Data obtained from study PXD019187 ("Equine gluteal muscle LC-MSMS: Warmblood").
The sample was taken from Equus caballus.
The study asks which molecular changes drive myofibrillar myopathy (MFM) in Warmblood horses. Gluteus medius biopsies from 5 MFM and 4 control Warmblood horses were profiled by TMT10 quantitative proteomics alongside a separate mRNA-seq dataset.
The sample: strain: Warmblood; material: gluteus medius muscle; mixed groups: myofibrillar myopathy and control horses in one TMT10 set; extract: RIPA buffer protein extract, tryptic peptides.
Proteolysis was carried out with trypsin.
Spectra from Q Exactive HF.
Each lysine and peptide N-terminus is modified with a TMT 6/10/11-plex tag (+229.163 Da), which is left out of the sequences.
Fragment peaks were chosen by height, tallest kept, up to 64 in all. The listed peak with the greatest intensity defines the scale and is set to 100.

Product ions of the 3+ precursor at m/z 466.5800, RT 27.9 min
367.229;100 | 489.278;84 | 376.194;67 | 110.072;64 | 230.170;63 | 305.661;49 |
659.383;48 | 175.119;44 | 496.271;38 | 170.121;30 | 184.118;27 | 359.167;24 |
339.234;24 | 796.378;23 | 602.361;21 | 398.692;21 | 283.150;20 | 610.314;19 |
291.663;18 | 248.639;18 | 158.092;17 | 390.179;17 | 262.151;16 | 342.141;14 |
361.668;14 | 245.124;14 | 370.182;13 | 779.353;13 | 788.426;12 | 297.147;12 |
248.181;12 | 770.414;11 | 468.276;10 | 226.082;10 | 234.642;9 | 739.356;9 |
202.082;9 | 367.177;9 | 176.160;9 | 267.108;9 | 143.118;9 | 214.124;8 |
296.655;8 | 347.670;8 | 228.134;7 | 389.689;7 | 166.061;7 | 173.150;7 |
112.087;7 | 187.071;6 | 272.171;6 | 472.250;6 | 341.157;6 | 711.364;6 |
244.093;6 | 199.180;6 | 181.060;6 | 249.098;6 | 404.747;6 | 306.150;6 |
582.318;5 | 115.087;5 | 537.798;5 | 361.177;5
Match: HENEGLINSR
ID confidence: near certain, 99%
Molecular formula: C55[13C]4H97N18[15N]O20
Theoretical neutral mass: 1396.7262 Da
Precursor mass error: -5.7 ppm
Matched intensity: 81%
Cleavages seen: 9 of 9
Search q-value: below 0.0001
Protein match: Protein phosphatase 1 regulatory subunit 3A (PPP1R3A, A0A5F5Q4B8)
Location: 1057-1066
Protein's organism: Equus caballus
Precursor neutral mass: 1396.718 Da
Assigned peaks:
367.229;100 "b1" | 489.278;84 "y4" | 376.194;67 "y3" | 110.072;64 "imm(H)" | 230.170;63 "whole tag" | 305.661;49 "b3²⁺" |
659.383;48 "y6" | 175.119;44 "y1" | 496.271;38 "b2" | 170.121;30 "unassigned" | 184.118;27 "b1²⁺" | 359.167;24 "y3-NH3" |
339.234;24 "a1" | 796.378;23 "b5" | 602.361;21 "y5" | 398.692;21 "b5²⁺" | 283.150;20 "unassigned" | 610.314;19 "b3" |
291.663;18 "unassigned" | 248.639;18 "b2²⁺" | 158.092;17 "y1-NH3" | 390.179;17 "b5-NH3²⁺" | 262.151;16 "y2" | 342.141;14 "unassigned" |
361.668;14 "b4-NH3²⁺" | 245.124;14 "y2-NH3" | 370.182;13 "b4²⁺" | 779.353;13 "b5-NH3" | 788.426;12 "y7" | 297.147;12 "b3-NH3²⁺" |
248.181;12 "unassigned" | 770.414;11 "y7-H2O" | 468.276;10 "a2" | 226.082;10 "internal EN-H2O" | 234.642;9 "unassigned" | 739.356;9 "b4" |
202.082;9 "internal NS" | 367.177;9 "unassigned" | 176.160;9 "unassigned" | 267.108;9 "unassigned" | 143.118;9 "unassigned" | 214.124;8 "unassigned" |
296.655;8 "b3-H2O²⁺" | 347.670;8 "unassigned" | 228.134;7 "internal IN" | 389.689;7 "b5-H2O²⁺" | 166.061;7 "unassigned" | 173.150;7 "unassigned" |
112.087;7 "imm(R-NH3)" | 187.071;6 "internal EG" | 272.171;6 "unassigned" | 472.250;6 "y4-NH3" | 341.157;6 "unassigned" | 711.364;6 "a4" |
244.093;6 "internal EN" | 199.180;6 "unassigned" | 181.060;6 "unassigned" | 249.098;6 "unassigned" | 404.747;6 "unassigned" | 306.150;6 "unassigned" |
582.318;5 "a3" | 115.087;5 "unassigned" | 537.798;5 "unassigned" | 361.177;5 "b4-H2O²⁺"